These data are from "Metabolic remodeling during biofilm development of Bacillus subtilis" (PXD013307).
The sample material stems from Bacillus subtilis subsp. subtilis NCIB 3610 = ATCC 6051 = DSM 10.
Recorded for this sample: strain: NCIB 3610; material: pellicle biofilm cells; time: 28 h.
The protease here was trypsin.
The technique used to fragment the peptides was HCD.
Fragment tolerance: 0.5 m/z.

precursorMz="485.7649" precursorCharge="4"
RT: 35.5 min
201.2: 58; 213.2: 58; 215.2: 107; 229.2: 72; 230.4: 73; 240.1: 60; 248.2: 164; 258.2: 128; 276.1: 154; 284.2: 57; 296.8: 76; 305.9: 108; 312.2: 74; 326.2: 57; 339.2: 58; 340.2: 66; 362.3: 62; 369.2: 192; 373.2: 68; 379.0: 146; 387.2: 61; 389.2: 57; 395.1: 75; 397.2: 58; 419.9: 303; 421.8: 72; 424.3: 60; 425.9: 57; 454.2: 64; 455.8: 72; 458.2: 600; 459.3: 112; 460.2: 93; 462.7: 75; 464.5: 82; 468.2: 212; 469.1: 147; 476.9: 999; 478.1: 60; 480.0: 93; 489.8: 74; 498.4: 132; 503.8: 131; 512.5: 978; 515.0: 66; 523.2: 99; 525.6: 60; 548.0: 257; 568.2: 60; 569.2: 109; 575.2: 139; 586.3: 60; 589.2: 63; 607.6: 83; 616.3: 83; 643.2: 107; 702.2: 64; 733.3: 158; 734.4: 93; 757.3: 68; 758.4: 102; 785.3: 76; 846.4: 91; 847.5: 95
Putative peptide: RTHQSLDNAALFQPITK
Match confidence: 99%
Modifications: none | Elemental formula: C85H138N26O26 | Theoretical neutral mass: 1939.0276 Da | Mass error: +1.5 ppm | Intensity explained: 51% | Bonds covered: 12 of 16 | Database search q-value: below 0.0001 | Species: Bacillus subtilis | Measured neutral mass: 1939.030 Da
Annotation: 240.1 b(2)-H2O, 248.2 y(2), 258.2 b(2), 305.9 b(5)++, 395.1 b(3), 419.9 b(7)++, 458.2 y(4), 476.9 b(8)++, 512.5 b(9)++, 523.2 b(4), 548.0 b(10)++, 569.2 y(5)-NH3, 586.3 y(5), 733.3 y(6), 734.4 y(6) 13C, 846.4 y(7)